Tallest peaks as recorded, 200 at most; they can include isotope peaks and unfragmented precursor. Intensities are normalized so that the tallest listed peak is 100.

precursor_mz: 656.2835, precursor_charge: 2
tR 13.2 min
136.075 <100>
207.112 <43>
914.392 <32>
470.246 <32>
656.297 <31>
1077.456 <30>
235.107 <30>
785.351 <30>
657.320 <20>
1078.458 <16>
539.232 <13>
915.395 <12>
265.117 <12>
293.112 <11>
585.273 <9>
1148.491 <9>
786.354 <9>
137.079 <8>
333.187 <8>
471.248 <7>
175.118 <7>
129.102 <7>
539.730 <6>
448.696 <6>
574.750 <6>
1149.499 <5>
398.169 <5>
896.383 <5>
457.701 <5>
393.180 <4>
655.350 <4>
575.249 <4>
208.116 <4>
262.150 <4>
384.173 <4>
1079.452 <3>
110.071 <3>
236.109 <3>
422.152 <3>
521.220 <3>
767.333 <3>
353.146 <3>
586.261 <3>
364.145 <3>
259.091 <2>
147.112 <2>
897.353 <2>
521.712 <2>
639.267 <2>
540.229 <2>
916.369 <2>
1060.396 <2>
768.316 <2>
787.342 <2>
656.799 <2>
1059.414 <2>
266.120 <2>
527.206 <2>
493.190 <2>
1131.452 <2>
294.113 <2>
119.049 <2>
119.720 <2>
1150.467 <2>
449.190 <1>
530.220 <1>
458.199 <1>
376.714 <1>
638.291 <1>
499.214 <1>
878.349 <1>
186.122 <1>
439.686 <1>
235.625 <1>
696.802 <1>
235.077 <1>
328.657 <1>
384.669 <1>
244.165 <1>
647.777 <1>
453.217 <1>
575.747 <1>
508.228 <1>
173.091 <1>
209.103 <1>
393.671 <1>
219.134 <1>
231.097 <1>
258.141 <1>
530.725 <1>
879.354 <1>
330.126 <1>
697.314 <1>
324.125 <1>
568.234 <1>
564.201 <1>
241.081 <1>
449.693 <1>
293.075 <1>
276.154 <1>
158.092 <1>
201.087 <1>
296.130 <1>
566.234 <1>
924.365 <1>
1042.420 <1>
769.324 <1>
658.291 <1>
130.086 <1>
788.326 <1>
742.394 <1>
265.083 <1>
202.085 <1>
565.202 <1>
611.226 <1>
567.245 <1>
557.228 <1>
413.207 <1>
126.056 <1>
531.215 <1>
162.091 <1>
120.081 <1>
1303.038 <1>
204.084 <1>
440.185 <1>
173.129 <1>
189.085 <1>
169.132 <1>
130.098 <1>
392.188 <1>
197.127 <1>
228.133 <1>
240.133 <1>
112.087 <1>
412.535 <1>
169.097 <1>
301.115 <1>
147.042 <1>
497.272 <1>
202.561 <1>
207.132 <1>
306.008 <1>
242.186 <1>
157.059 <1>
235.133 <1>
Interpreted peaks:
175.12,y1
262.15,y2
333.19,y3
470.25,y4
585.27,y5
328.66,y6++
785.35,y7
393.18,y7++
914.39,y8
457.70,y8++
1077.46,y9
539.23,y9++
1148.49,y10
574.75,y10++
235.11,b2
398.17,b3
158.09,y1-NH3
453.22,y4-NH3
767.33,y7-H2O
384.17,y7-H2O++
384.67,y7-NH3++
896.38,y8-H2O
448.70,y8-H2O++
449.19,y8-NH3++
566.23,y10-NH3++
207.11,a2
173.09,int(EA-CO)
201.09,int(EA)
209.10,int(HA)
231.10,int(EE-CO)
241.08,int(EE-H2O)
259.09,int(EE)
265.12,int(YE-CO)
293.11,int(YE)
330.13,int(EEA)
422.15,int(YEE)
493.19,int(AYEE)
110.07,imm. H
112.09,imm. R-NH3
136.08,imm. Y
137.08,imm. Y isotope
208.12,a2 isotope
236.11,b2 isotope
266.12,int(YE-CO) isotope
294.11,int(YE) isotope
449.69,y8-NH3++ isotope
458.20,y8++ isotope
471.25,y4 isotope
539.73,y9++ isotope
540.23,y9++ 2nd isotope
575.25,y10++ isotope
575.75,y10++ 2nd isotope
786.35,y7 isotope
915.40,y8 isotope
1078.46,y9 isotope
1079.45,y9 2nd isotope
1149.50,y10 isotope
Rank 1: YAYEEADHASR
Match confidence: 0.99
Error: -0.2 ppm
Matched intensity: 77%
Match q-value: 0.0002
Order not shown by the fragments: none

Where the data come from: Digestion was done with trypsin. Acquisition: HCD on Orbitrap Exploris 480.